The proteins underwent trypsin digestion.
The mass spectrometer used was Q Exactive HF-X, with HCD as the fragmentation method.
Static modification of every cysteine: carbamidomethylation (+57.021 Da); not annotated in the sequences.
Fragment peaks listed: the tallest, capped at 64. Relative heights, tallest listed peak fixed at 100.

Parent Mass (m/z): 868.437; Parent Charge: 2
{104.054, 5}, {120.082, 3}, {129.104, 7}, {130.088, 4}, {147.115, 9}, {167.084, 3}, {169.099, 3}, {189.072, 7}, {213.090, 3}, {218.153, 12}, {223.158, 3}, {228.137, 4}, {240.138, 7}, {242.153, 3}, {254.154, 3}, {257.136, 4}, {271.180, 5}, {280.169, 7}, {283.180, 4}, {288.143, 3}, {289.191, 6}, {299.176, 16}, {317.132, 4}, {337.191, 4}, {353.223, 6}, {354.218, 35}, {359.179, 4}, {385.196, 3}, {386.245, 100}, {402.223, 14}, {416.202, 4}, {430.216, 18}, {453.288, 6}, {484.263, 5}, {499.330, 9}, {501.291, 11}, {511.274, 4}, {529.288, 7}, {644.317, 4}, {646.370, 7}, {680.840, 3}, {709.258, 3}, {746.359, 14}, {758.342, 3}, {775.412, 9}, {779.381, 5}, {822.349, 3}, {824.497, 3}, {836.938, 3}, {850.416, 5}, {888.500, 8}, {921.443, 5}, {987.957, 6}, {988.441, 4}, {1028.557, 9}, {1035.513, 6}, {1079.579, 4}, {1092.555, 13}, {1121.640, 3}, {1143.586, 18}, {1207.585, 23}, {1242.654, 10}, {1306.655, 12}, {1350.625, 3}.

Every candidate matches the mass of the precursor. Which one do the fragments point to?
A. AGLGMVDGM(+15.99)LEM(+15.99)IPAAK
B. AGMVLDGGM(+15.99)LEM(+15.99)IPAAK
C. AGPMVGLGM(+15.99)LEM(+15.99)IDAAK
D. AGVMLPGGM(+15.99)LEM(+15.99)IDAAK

A
Matched b and y ions by option: 17 for A, 13 for B, 3 for C and 5 for D.

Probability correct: 99%
Fragment matches:
104.054,imm(M)
129.104,y1-18
130.088,y1-17
147.115,y1
169.099,int PA
189.072,int GM
218.153,y2
228.137,int GLG
240.138,int PAA
242.153,b3
271.180,y3-18
288.143,int GMV
289.191,y3
299.176,b4
353.223,int IPAA
359.179,int GLGM
386.245,y4
402.223,a5
430.216,b5
499.330,y5
501.291,a6
511.274,b6-18
529.288,b6
644.317,b7
646.370,y6
775.412,y7
824.497,y8-64
888.500,y8
1028.557,y10-64
1092.555,y10
1143.586,y11-64
1207.585,y11
1242.654,y12-64
1306.655,y12
1350.625,b13